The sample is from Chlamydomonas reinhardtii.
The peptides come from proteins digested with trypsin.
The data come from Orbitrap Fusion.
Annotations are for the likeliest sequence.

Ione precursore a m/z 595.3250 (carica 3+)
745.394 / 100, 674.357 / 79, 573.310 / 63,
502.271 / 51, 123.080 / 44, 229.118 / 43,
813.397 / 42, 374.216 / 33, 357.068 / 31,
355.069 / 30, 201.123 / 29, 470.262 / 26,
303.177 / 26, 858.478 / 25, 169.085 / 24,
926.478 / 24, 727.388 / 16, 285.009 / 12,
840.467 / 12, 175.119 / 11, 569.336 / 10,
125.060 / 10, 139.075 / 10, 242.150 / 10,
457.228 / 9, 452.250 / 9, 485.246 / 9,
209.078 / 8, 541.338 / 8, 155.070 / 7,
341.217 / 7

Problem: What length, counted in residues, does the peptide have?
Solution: It contains 17 residues.

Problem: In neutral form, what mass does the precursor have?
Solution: Computed: 1782.953 Da. Method: (m/z − 1.00728) × 3.

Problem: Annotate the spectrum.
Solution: y1 +R (175.119), y3 +AG (303.177), y4 +A (374.216), y5 +Q (502.271), y6 +A (573.310), y7 +T (674.357), y8 +A (745.394), y9 +I (858.478), b2 +VE (229.118), b4 +LQ (470.262), b7 +VED (813.397), b8 +I (926.478), y5-NH3 (485.246), y8-H2O (727.388), y9-H2O (840.467), b4-H2O (452.250), a2 (201.123), internal LQ (242.150), internal LQV (341.217), internal VEDI (457.228)

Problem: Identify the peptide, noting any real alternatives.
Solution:
1) VELQVEDIIATAQAAGR (prob. 99%)

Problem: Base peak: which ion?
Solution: m/z 745.394 is identified as y8, representing the last 8 residues (ATAQAAGR), charge 1+.